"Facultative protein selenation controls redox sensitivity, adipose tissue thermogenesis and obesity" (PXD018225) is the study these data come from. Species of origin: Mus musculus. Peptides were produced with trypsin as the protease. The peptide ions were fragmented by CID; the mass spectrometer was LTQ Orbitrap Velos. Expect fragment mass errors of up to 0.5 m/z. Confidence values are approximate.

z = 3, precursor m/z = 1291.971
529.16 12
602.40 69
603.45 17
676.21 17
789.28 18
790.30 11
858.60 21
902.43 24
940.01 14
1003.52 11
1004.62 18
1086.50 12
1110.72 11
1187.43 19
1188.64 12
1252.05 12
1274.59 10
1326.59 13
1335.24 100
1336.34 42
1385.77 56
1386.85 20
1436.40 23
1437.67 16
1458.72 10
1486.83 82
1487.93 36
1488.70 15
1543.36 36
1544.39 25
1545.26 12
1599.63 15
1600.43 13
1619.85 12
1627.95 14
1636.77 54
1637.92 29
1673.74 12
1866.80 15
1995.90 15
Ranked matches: {"C[Nethylmaleimide]GDGAFLLTTTPRPVIVEPMEQFDDEDGLPEK[TMT6plex]": "90%"}
Modifications: N-ethylmaleimide on C1 and a TMT 6/10/11-plex tag on K32
Formula: C168[13C]4H266N39[15N]O57S2
Monoisotopic mass: 3872.8691 Da
Matched intensity: 73%
Bonds covered: 12 of 31
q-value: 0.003
Organism: Mus musculus
Peak assignments: b5 = 529.16; y3 = 602.40; y3 isotope = 603.45; b6 = 676.21; b7 = 789.28; b7 isotope = 790.30; b8 = 902.43; y14^2+ = 940.01; b9 = 1003.52; y15^2+ = 1004.62; b10-18 = 1086.50; y17^2+ = 1110.72; b11-18 = 1187.43; a12 = 1274.59; y21-17^2+ or y21-18^2+ = 1326.59; y21^2+ = 1335.24; y22^2+ = 1385.77; y23^2+ = 1436.40; b13 = 1458.72; y24^2+ = 1486.83; y25^2+ = 1543.36; y26^2+ = 1599.63; b29-18^2+ = 1627.95; b29^2+ = 1636.77; y27^2+ = 1673.74; b17 = 1866.80; b18 = 1995.90